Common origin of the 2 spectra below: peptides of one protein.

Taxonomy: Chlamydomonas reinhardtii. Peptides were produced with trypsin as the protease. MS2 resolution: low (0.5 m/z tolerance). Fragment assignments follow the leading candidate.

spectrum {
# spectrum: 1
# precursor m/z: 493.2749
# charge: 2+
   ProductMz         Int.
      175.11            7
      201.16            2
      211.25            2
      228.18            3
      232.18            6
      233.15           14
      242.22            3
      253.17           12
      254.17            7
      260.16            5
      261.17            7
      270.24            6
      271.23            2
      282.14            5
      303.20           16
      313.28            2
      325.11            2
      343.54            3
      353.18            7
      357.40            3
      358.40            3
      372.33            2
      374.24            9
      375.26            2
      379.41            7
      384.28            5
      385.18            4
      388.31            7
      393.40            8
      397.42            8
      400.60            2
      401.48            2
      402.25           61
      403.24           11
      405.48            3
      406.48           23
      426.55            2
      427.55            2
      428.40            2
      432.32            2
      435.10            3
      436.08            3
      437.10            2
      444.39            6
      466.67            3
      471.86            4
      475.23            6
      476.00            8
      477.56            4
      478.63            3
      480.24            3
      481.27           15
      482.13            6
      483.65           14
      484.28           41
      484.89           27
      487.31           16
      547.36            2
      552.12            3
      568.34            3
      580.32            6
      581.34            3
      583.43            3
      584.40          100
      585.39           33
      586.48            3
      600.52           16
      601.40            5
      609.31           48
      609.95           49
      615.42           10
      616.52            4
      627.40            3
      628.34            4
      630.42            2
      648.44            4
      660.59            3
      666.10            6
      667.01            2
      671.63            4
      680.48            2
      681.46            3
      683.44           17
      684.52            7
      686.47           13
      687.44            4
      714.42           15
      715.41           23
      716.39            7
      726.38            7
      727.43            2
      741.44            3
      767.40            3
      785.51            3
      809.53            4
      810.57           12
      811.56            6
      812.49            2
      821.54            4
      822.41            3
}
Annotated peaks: 232.18 is y2, 487.31 is y5, 584.40 is y6, 406.48 is y8++, 402.25 is b4, 384.28 is b4-H2O, 481.27 is b5-H2O, 374.24 is a4, 303.20 is b3 or y3, 683.44 is y7 or b7, 484.28 is precursor-H2O++, 403.24 is b4 iso1, 482.13 is b5-H2O iso1, 585.39 is y6 iso1
Putative peptide: SSQVPALAGR (confidence 99%)

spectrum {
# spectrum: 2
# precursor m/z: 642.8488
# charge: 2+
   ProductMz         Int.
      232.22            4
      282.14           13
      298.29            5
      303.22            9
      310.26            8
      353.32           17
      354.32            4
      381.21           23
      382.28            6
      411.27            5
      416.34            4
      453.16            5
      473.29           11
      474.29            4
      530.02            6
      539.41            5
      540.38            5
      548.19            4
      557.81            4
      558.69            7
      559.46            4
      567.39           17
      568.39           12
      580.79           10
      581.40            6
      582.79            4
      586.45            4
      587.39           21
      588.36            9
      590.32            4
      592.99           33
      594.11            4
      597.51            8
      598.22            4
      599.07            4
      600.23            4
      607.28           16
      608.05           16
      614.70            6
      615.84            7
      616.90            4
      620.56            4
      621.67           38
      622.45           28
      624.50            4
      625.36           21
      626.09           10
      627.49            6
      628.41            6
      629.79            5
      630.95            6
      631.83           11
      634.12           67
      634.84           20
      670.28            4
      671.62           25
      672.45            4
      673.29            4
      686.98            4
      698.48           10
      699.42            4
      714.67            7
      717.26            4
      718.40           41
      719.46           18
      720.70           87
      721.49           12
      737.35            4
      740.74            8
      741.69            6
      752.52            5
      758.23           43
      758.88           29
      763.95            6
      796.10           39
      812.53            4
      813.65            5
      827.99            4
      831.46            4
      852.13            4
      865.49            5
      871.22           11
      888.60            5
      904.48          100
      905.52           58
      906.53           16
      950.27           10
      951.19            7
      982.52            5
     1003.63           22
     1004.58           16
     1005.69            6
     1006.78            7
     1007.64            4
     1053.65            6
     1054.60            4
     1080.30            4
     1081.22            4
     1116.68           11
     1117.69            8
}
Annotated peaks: 232.22 is y2, 303.22 is y3, 416.34 is y4, 473.29 is y5, 587.39 is y6, 718.40 is y7, 904.48 is y8, 1003.63 is y9, 1116.68 is y10, 607.28 is y11++, 282.14 is b3, 381.21 is b4, 567.39 is b5, 698.48 is b6, 812.53 is b7, 982.52 is b9, 1053.65 is b10, 353.32 is a4, 539.41 is a5, 634.12 is precursor-H2O++, 382.28 is b4 iso1, 474.29 is y5 iso1, 588.36 is y6 iso1, 699.42 is b6 iso1, 719.46 is y7 iso1, 905.52 is y8 iso1, 1004.58 is y9 iso1, 1054.60 is b10 iso1, 1117.69 is y10 iso1
Putative peptide: APLVWMNGLAGR (confidence 99%)

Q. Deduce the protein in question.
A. UDP-glucose:glycoprotein glucosyltransferase (CHLRE_05g233303v5, A0A2K3DRT8).